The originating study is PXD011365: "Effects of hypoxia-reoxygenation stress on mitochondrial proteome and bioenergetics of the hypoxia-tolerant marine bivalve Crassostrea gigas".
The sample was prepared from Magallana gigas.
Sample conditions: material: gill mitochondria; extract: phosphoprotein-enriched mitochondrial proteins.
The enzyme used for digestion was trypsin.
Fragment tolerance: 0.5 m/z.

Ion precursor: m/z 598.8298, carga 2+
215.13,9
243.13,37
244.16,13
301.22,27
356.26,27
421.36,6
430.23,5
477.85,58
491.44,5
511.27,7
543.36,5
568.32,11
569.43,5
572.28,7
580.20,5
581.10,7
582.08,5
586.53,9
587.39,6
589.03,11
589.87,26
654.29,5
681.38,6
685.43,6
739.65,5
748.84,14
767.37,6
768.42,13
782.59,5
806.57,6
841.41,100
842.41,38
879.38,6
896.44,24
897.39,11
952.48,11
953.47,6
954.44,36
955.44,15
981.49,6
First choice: IELPSNLEPGK
Confidence: 98%
Could also be: none found
PTMs: none | Chemical formula: C53H89N13O18 | Calculated mass: 1195.6449 Da | Error: +0.2 ppm | Explained intensity: 72% | Bonds covered: 5 of 10
Fragment annotation: 215.13 -> a2 | 243.13 -> b2 | 301.22 -> y3 | 356.26 -> b3 | 421.36 -> y8++ | 430.23 -> y4 | 477.85 -> y9++ | 543.36 -> y5 | 589.87 -> precursor-H2O++ | 654.29 -> b6 | 767.37 -> b7 | 841.41 -> y8 | 842.41 -> y8 iso1 | 879.38 -> b8-NH3 | 896.44 -> b8 | 897.39 -> b8 iso1 | 954.44 -> y9 | 955.44 -> y9 iso1